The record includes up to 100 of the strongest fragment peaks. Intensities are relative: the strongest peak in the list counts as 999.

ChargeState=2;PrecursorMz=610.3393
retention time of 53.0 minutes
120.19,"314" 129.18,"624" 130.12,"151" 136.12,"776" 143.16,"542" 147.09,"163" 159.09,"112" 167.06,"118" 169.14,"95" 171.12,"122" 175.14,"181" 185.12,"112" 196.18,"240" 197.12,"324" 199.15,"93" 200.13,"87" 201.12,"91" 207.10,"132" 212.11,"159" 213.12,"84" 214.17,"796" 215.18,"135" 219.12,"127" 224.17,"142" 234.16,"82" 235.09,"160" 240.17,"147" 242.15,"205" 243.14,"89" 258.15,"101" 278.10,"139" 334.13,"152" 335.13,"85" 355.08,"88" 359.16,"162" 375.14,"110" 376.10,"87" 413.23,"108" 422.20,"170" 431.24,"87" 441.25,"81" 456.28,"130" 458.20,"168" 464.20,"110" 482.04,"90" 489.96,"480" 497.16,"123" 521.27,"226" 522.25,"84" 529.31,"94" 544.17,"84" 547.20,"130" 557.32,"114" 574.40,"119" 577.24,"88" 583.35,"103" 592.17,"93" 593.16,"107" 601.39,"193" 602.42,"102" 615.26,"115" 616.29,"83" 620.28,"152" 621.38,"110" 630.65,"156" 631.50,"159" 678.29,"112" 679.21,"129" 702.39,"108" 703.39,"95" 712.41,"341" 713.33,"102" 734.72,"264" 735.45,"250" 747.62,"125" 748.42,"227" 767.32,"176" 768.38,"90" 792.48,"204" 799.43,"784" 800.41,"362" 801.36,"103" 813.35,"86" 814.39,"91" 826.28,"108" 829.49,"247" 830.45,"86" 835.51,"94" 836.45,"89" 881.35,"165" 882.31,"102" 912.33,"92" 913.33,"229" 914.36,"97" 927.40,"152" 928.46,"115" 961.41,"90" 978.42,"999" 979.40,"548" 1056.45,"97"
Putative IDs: {"QIPNFVVSTSK": "firm, 98%"}
Precursor error: +2.6 ppm
Share of listed intensity explained: 27%
Protein match: Glycosyl hydrolase family 13 catalytic domain-containing protein (A0A913XXK1)
Organism: Exaiptasia diaphana
Order not fixed by the main ion series: Q1-I2
Annotation: y1+ (147.09); y2+ (234.16); y3+ (335.13); y4+ (422.20); y5+ (521.27); y6+ (620.28); y7+ (767.32); y8++ (441.25); y9+ (978.42); y9++ (489.96); b2+ (242.15); b2-H2O+ (224.17); a2+ (214.17); prec-H2O++ (601.39); immonium F (120.19); y5+ 13C (522.25); y7+ 13C (768.38); y9+ 13C (979.40)

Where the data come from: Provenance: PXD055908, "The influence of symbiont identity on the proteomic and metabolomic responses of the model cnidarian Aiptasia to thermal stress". The sample originates from Exaiptasia diaphana. Sample details: material: host tissue fraction (symbionts removed). Digested with trypsin. Peptides were fragmented with HCD and the spectra were recorded on Orbitrap Fusion Lumos. Expect fragment mass errors of up to 0.5 m/z.